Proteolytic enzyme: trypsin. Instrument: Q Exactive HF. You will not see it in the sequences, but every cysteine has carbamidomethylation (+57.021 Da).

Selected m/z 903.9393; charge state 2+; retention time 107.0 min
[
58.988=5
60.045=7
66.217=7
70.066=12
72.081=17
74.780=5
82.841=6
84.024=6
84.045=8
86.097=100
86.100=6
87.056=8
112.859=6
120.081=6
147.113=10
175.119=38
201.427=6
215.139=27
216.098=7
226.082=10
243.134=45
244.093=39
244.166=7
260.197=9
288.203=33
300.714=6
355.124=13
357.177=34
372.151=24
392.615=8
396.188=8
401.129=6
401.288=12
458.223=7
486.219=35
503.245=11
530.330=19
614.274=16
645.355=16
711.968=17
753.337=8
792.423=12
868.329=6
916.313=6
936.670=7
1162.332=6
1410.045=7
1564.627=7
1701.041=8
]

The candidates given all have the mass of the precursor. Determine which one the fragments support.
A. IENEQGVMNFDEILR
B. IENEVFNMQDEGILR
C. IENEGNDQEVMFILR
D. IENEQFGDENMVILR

Candidate A, IENEQGVMNFDEILR.

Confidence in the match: almost certain
Assigned peaks: 175.119 is y1, 288.203 is y2, 401.288 is y3, 530.330 is y4, 645.355 is y5, 792.423 is y6, 243.134 is b2, 357.177 is b3, 486.219 is b4, 614.274 is b5, 753.337 is b7-NH3, 215.139 is a2, 458.223 is a4, 216.098 is EN-CO internal, 226.082 is EN-H2O internal, 244.093 is EN internal, 372.151 is NEQ internal, 72.081 is imm V, 84.045 is imm E-H2O, 86.097 is imm L/I, 87.056 is imm N, 120.081 is imm F